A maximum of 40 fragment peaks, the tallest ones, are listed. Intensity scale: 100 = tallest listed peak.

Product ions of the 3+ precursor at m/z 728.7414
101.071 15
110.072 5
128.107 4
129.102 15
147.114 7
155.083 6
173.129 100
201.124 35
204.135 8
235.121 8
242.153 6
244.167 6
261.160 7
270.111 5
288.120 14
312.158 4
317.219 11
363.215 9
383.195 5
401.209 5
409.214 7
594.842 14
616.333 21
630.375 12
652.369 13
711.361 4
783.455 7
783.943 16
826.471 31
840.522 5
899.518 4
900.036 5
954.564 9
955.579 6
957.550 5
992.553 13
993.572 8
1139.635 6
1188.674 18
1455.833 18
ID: TVADTLQPGLPHKPLPSDLGK (99%)
PTMs: none; Molecular formula: C98H162N26O30; Precursor mass error: +3.4 ppm; Intensity explained: 82%; Cleavages seen: 10 of 20; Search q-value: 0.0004; Protein match: Succinate dehydrogenase [ubiquinone] flavoprotein subunit, mitochondrial (SDH1, Q00711); Residues: 463-483; Species: Saccharomyces cerevisiae; Precursor neutral mass: 2183.202 Da; Order not shown by the fragments: T1-V2, A3-D4, T5-Q7, P8-L10, P11-H12, P14-L15, P16-D18
Explained peaks:
101.071 15 Imm-Q
110.072 5 Imm-H
128.107 4 none
129.102 15 y1-H2O
147.114 7 y1
155.083 6 internal PG
173.129 100 a2
201.124 35 b2
204.135 8 y2
235.121 8 internal PH
242.153 6 internal LQ
244.167 6 a3
261.160 7 none
270.111 5 internal ADT-H2O
288.120 14 internal ADT
312.158 4 none
317.219 11 y3
363.215 9 internal PHK
383.195 5 none
401.209 5 none
409.214 7 none
594.842 14 y11 2+
616.333 21 y6
630.375 12 internal PGLPHK
652.369 13 none
711.361 4 none
783.455 7 none
783.943 16 y15-NH3 2+
826.471 31 y8
840.522 5 none
899.518 4 y17 2+
900.036 5 none
954.564 9 y9
955.579 6 none
957.550 5 none
992.553 13 y19 2+
993.572 8 none
1139.635 6 none
1188.674 18 y11
1455.833 18 y14

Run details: Species of origin: Saccharomyces cerevisiae. Sample details: material: mitochondria; genotype: wild type; method: Orbitrap Exploris 480, DDA positive mode. Protein cleavage by trypsin. Fragmented using HCD.